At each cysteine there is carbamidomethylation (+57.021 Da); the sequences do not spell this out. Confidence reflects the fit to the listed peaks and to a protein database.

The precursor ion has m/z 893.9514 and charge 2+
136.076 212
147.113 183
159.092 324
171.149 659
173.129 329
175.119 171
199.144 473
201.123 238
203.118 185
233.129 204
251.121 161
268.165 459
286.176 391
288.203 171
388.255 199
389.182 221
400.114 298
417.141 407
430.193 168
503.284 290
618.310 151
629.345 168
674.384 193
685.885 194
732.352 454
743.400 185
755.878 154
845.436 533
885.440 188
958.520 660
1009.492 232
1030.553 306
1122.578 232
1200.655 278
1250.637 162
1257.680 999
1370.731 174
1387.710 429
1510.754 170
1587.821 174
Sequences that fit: {"WDDIGGLNEIKEELR": "almost certain"}
Theoretical neutral mass: 1785.8897 Da | Mass error: -0.8 ppm | Explained intensity: 30% | Cleavages seen: 8 of 14 | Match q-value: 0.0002 | Observed mass: 1785.888 Da
Peak identities:
| m/z | ion |
|---|---|
| 1257.680 | y11 |
| 417.141 | b3 |
| 159.092 | immonium W |
| 1030.553 | y8 |
| 1200.655 | y10 |
| 685.885 | y12++ |
| 674.384 | y5 |
| 885.440 | p-NH3++ |
| 743.400 | y13++ |
| 288.203 | y2 |
| 175.119 | y1 |
| 629.345 | y11++ |

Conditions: Conditions of this sample: organism: Metallosphaera javensis and Candidatus Micrarchaeota ARM-1; material: whole cells; treatment: co-culture with symbiont ARM-1. Cleavage enzyme: trypsin. MS/MS on Orbitrap Exploris 480, fragmentation by HCD.